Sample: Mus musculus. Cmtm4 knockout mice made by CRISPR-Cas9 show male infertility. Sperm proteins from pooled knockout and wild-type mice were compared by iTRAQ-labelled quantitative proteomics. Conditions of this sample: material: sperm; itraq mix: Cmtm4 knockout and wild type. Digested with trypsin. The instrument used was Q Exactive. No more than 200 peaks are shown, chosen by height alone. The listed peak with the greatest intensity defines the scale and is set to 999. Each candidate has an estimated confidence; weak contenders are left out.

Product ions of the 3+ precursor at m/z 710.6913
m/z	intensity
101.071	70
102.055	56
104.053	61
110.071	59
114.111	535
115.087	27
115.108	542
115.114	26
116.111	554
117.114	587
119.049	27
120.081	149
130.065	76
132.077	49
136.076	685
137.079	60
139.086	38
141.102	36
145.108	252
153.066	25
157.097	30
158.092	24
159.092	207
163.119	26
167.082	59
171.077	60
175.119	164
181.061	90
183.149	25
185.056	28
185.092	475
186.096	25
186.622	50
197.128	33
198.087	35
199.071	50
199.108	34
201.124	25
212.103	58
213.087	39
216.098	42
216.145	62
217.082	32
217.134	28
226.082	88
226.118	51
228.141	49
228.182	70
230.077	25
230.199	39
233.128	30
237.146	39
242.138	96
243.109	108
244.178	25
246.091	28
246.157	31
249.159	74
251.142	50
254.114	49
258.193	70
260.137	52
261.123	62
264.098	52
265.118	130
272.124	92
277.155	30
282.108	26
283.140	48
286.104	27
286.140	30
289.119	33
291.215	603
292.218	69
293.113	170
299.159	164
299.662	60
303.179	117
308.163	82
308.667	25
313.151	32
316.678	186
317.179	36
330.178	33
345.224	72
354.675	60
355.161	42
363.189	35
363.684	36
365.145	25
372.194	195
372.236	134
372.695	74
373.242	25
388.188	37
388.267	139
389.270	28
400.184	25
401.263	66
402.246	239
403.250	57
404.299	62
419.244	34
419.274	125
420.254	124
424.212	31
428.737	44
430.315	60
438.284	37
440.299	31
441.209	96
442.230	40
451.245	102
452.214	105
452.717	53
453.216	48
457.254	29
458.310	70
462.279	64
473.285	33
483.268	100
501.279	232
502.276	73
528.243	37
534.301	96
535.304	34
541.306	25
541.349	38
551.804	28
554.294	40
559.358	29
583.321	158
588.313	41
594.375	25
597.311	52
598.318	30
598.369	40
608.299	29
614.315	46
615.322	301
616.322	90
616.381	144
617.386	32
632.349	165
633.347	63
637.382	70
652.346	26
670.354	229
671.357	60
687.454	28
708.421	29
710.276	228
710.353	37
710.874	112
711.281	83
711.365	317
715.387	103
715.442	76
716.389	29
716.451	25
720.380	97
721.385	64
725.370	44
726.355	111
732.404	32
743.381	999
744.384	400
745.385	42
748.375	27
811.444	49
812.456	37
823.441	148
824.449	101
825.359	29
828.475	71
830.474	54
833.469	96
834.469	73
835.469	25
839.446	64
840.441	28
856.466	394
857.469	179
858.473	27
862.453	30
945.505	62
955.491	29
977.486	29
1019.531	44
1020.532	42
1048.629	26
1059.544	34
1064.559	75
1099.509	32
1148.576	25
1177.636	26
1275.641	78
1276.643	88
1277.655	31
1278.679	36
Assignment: [iTRAQ4plex]-ISLTGVDDNTNWSYEK[iTRAQ4plex]
Posterior probability: 0.99
Other candidates: none
Chemical formula: C88[13C]6H144N22[15N]2O32
Theoretical neutral mass: 2129.0520 Da
Explained intensity: 33%
Bonds covered: 13 of 15
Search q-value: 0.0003
Precursor neutral mass: 2129.052 Da
Interpreted peaks: {"291.22": "y1", "420.25": "y2", "583.32": "y3", "670.35": "y4", "258.19": "b1", "345.22": "b2", "458.31": "b3", "559.36": "b4", "616.38": "b5", "715.44": "b6", "830.47": "b7", "945.51": "b8", "1059.54": "b9", "402.25": "y2-H2O", "652.35": "y4-H2O", "440.30": "b3-H2O", "541.35": "b4-H2O", "598.37": "b5-H2O", "230.20": "a1", "430.32": "a3", "687.45": "a6", "272.12": "internal GVD", "102.06": "immonium E", "136.08": "immonium Y", "159.09": "immonium W", "145.11": "intact tag", "114.11": "reporter ion", "115.11": "reporter ion", "115.11": "reporter ion", "116.11": "reporter ion", "117.11": "reporter ion", "137.08": "immonium Y M+1", "292.22": "y1 M+1", "403.25": "y2-H2O M+1", "617.39": "b5 M+1", "671.36": "y4 M+1", "716.45": "b6 M+1"}